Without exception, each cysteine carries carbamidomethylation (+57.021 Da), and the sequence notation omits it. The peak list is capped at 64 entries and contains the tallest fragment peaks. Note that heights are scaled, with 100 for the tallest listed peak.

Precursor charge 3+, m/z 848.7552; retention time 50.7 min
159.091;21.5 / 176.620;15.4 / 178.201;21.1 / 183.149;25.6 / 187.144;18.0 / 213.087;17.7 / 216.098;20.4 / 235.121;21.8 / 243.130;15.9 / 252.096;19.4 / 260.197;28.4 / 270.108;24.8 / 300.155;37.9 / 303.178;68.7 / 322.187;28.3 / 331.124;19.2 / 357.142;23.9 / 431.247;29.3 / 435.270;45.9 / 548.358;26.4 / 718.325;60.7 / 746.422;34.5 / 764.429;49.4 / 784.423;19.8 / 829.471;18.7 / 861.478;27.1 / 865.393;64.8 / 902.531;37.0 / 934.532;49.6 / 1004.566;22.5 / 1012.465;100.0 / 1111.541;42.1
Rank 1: LAHLLSEPISQDEVFFWNDQR
Assignment confidence: near certain, 99%
Molecular formula: C116H170N30O35
Calculated monoisotopic mass: 2543.2445 Da
Mass error: -0.3 ppm
Cleavages seen: 10 of 20
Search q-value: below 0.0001
From protein: Intracellular protein transport protein USO1 (USO1, P25386)
Protein positions: 278-298
Protein's organism: Saccharomyces cerevisiae
Neutral mass: 2543.244 Da
Residues the ladder does not order: L1-H3, S6-E7, I9-E13, W17-D19, Q20-R21
Fragment annotation:
Imm-W: 159.091
internal-SQ: 216.098
y2+: 303.178
b3+: 322.187
internal-SQD: 331.124
b8++: 431.247
b4+: 435.270
b5+: 548.358
y5+: 718.325
b7-H2O+: 746.422
b7+: 764.429
b8+: 861.478
y6+: 865.393
y7+: 1012.465
y8+: 1111.541

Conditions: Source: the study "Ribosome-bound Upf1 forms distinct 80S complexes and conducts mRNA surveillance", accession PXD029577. Source species: Saccharomyces cerevisiae. The study asks when and how the nonsense-mediated mRNA decay factors Upf1, Upf2 and Upf3 associate with ribosomes in yeast. FLAG-tagged wild-type and mutant Upf proteins were immunopurified with their bound ribosomes, and the input and immunopurified ribosome fractions were analysed by mass spectrometry. Biological triplicates of each strain were measured in technical triplicate. Sample details: method: Orbitrap Fusion Lumos, C-terminal FLAG tag dataset. Protease used: trypsin.